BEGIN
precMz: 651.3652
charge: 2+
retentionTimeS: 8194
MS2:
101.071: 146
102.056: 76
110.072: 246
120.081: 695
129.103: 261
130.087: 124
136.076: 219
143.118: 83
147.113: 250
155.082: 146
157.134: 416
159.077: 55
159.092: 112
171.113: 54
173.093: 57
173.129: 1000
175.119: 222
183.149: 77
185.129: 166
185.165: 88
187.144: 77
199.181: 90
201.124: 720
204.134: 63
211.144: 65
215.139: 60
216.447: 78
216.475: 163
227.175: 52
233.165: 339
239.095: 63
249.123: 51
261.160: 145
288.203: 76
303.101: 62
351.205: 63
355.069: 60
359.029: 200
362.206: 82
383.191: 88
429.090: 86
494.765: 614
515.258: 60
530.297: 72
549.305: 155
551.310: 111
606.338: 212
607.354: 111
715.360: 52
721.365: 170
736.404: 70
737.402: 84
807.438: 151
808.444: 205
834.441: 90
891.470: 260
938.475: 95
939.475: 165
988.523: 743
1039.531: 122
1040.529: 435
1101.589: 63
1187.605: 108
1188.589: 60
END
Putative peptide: TVLPGLDGFQVR (99%)
Chemical formula: C59H96N16O17
Calculated monoisotopic mass: 1300.7139 Da
Precursor mass error: +1.5 ppm
Cleavages seen: 7 of 11
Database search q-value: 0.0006
Source protein: Membrane-associated phosphatidylinositol transfer protein 3 (PITPNM3, Q9BZ71)
Protein's organism: Homo sapiens
Assigned peaks:
  101.071 immonium Q
  120.081 immonium F
  143.118 GL-CO internal
  155.082 PG internal
  171.113 GL internal
  173.129 a2
  175.119 y1
  183.149 LP-CO internal
  201.124 b2
  211.144 LP internal
  383.191 PGLD internal
  494.765 y9^2+
  551.310 y10^2+
  606.338 y5
  721.365 y6
  834.441 y7
  891.470 y8
  988.523 y9

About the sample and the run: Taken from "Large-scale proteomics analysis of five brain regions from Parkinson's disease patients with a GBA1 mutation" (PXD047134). This one is from Homo sapiens. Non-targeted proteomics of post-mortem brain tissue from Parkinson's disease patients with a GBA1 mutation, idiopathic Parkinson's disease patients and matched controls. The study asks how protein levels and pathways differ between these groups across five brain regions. The sample: material: brain tissue; clinical group: idiopathic Parkinson's disease. Peptides were generated by digestion with trypsin. The spectra come from Q Exactive HF, and fragmentation was by HCD.